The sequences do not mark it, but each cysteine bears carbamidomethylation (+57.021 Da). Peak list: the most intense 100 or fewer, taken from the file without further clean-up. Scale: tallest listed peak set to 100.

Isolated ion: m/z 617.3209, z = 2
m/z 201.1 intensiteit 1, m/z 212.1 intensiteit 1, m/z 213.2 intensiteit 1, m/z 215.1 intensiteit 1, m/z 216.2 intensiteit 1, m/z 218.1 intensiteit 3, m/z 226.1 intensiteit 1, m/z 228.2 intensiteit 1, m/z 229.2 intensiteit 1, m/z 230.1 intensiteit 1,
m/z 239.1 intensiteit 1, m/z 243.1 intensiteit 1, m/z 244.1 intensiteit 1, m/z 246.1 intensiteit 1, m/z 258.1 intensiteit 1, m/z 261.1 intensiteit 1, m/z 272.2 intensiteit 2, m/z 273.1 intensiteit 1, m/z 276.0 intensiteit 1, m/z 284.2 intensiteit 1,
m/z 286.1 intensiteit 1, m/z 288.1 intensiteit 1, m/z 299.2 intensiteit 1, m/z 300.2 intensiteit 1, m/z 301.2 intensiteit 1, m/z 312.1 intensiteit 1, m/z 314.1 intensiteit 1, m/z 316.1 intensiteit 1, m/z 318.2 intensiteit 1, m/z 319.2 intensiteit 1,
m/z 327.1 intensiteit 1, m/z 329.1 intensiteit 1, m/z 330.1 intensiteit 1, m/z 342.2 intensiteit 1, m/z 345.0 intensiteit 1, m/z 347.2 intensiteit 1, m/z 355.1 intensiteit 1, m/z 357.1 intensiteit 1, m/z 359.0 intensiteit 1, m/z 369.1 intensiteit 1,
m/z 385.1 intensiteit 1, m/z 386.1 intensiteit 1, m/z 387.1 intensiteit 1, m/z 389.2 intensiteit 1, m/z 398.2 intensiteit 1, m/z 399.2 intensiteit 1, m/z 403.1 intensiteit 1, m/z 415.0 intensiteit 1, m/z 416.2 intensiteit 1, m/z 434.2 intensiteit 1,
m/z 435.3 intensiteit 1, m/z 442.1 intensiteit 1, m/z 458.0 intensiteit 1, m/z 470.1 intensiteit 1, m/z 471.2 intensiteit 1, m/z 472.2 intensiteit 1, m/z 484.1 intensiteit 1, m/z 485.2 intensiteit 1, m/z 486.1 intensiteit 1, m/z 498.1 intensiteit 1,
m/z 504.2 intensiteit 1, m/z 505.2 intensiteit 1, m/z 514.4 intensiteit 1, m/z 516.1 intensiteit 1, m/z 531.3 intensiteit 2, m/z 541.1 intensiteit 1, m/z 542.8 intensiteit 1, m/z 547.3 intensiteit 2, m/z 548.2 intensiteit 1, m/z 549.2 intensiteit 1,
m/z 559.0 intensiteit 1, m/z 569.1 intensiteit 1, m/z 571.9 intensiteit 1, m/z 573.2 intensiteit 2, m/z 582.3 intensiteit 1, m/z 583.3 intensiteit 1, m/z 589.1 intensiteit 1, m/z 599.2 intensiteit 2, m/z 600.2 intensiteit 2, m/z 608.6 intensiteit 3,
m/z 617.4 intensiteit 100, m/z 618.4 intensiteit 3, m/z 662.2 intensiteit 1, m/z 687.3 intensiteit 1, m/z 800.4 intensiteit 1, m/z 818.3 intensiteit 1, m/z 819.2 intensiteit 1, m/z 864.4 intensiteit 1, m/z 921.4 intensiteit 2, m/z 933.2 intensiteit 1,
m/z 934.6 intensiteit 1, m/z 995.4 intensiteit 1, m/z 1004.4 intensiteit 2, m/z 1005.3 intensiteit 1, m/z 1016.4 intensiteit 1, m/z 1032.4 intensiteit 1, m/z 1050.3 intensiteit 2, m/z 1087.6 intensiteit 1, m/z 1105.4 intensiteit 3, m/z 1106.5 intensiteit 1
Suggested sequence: KTADGVDLSEAK (very high)
Elemental formula: C51H88N14O21
Calculated mass: 1232.6248 Da
Precursor mass error: +1.9 ppm
Bonds covered: 10 of 11
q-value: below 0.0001
Residues whose order the peaks leave open: G5-V6
Ion assignments:
- y2, 218.1
- y3, 347.2
- y4, 434.2
- y5, 547.3
- y6, 662.2
- y8, 818.3
- y10, 1004.4
- y11, 1105.4
- b2, 230.1
- b3, 301.2
- b4, 416.2
- b7, 687.3
- b8, 800.4
- b10, 1016.4
- b11, 1087.6
- y2-NH3, 201.1
- b2-H2O, 212.1
- b4-H2O, 398.2
- b4-NH3, 399.2
- precursor-H2O²⁺, 608.6
- y4 iso1, 435.3
- y5 iso1, 548.2
- y8 iso1, 819.2
- y10 iso1, 1005.3
- y11 iso1, 1106.5

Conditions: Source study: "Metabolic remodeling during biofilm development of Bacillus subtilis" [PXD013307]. Organism of origin: Bacillus subtilis subsp. subtilis NCIB 3610 = ATCC 6051 = DSM 10. Conditions of this sample: strain: NCIB 3610; material: pellicle biofilm cells; time: 28 h. Cleavage enzyme: trypsin. Fragmentation by HCD. Low-resolution MS/MS; allow 0.5 m/z on fragment masses.